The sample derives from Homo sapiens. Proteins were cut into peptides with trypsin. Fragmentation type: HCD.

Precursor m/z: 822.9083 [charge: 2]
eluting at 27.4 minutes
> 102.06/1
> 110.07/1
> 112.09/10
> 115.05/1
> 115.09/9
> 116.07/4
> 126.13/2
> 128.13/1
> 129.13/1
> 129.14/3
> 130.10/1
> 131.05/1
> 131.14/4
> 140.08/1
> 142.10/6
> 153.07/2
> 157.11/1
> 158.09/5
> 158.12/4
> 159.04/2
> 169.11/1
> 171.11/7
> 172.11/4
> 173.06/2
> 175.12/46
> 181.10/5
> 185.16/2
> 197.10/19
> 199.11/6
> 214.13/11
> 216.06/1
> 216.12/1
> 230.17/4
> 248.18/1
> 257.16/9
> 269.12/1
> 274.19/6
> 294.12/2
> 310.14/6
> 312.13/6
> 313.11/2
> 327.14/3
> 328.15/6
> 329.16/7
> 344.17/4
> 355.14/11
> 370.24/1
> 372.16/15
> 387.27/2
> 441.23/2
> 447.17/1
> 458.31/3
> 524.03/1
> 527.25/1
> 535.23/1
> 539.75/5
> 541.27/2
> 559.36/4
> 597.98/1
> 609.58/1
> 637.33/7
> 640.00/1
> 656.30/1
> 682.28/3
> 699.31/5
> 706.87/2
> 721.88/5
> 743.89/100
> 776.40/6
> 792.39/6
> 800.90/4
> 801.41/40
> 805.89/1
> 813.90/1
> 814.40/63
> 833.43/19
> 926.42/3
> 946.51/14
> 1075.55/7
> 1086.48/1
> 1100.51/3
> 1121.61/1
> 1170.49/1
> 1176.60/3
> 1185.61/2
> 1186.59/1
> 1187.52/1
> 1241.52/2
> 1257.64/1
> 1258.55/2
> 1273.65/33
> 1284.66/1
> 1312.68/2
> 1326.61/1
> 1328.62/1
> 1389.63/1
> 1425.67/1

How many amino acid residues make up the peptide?
15 amino acid residues.

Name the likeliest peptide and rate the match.
(+43.01)-DGRPTELGGC(+57.02)TAIVR, 99%

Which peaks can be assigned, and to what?
102.06 imm. E, 112.09 imm. R-17, 115.05 internal GG, 131.05 a1, 157.11 y1-18, 158.09 y1-17, 159.04 b1, 171.11 internal LG, 175.12 y1, 181.10 internal PT-18, 199.11 internal PT, 214.13 internal GR, 216.06 b2, 257.16 y2-17, 274.19 y2, 310.14 internal PTE-18, 328.15 internal PTE, 344.17 a3, 355.14 b3-17, 370.24 y3-17, 372.16 b3, 387.27 y3, 441.23 internal PTEL, 458.31 y4, 535.23 b10-17^2, 559.36 y5, 637.33 y12^2, 682.28 b6-17, 699.31 b6, 706.87 y13-17^2, 743.89 y14^2, 776.40 y7, 813.90 precursor-18^2, 814.40 precursor-17^2, 833.43 y8, 946.51 y9, 1075.55 y10, 1170.49 b11-17, 1176.60 y11, 1187.52 b11, 1241.52 b12-17, 1258.55 b12, 1273.65 y12

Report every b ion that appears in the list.
b1, b2, b3, b6, b11 and b12.

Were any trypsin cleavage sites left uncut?
Zero missed sites.